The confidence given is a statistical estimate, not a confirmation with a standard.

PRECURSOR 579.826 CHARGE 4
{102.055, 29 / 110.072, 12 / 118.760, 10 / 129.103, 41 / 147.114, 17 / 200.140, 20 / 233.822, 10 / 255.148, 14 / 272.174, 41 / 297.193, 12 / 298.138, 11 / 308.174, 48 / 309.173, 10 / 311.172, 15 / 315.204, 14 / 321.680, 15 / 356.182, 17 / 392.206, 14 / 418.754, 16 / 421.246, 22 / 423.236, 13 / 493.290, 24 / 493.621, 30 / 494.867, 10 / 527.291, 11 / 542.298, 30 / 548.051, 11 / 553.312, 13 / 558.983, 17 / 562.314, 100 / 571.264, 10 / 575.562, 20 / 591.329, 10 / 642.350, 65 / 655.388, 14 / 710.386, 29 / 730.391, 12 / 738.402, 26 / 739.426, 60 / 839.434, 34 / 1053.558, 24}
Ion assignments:
102.055 immonium E
129.103 y1-H2O
147.114 y1
200.140 y2-H2O
297.193 y3-H2O
311.172 b6-H2O²⁺
315.204 y3
321.680 y6²⁺
421.246 y8²⁺
423.236 b4-H2O
493.290 y14³⁺
493.621 y14³⁺ iso1
527.291 y10²⁺
542.298 b5
558.983 b16³⁺
575.562 p-NH3⁴⁺
591.329 y11²⁺
642.350 y6
655.388 y12²⁺
710.386 b7
738.402 b14²⁺
739.426 y14²⁺
839.434 b8
1053.558 y10
Putative IDs:
#1 KPQSTPAEPAKKPDAKPTEPAK, probability 0.90
Modifications: none
Theoretical neutral mass: 2315.2485 Da
Matched intensity: 62%
Backbone bonds with an ion: 10 of 21
Observed mass: 2315.275 Da

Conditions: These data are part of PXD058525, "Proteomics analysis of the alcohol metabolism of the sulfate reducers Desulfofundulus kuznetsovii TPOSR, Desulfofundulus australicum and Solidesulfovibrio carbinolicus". Recorded for this sample: material: cells; genotype: wild type; treatment: electron donor: methanol; dose: 20 mM; medium: sulfate basal medium with cobalt and vitamin B12; time: mid-exponential phase. Proteins were proteolysed with trypsin. Fragment spectra were generated by HCD and measured on Orbitrap Exploris 480.